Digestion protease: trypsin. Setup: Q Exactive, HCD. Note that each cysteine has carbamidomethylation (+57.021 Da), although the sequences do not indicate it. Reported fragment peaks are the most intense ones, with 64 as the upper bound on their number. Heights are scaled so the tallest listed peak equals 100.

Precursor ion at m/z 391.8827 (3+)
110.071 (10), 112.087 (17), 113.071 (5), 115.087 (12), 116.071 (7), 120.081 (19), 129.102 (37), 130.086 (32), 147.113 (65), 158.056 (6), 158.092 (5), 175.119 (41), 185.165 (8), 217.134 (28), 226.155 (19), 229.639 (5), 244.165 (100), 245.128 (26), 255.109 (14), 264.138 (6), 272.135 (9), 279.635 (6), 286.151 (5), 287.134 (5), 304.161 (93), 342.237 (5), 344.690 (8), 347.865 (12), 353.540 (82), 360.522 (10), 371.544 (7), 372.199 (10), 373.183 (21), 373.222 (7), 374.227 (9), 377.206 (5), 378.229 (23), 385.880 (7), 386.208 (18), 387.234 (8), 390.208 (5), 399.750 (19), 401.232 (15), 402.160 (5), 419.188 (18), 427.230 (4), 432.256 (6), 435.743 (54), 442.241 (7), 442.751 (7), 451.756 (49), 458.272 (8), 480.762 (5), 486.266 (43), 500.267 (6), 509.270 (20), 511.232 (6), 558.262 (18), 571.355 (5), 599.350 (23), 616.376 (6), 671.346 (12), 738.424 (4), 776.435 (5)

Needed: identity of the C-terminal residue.
The residue is arginine (R).

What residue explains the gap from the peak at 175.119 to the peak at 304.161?
Observed 129.042, residue mass 129.043, matched to glutamate (E).

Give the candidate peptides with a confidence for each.
DRTLLRDER
Probability: 0.99

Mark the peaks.
* 175.119 = y1
* 304.161 = y2
* 419.188 = y3
* 344.690 = y5++
* 401.232 = y6++
* 451.756 = y7++
* 353.540 = y8+++
* 272.135 = b2
* 373.183 = b3
* 486.266 = b4
* 599.350 = b5
* 378.229 = b6++
* 435.743 = b7++
* 500.267 = b8++
* 158.092 = y1-NH3
* 286.151 = y2-H2O
* 287.134 = y2-NH3
* 402.160 = y3-NH3
* 558.262 = y4-NH3
* 279.635 = y4-NH3++
* 671.346 = y5-NH3
* 442.751 = y7-H2O++
* 255.109 = b2-NH3
* 738.424 = b6-NH3
* 427.230 = b7-NH3++
* 458.272 = a4
* 571.355 = a5
* 385.880 = precursor-H2O+++
* 386.208 = precursor-NH3+++
* 112.087 = imm. R-NH3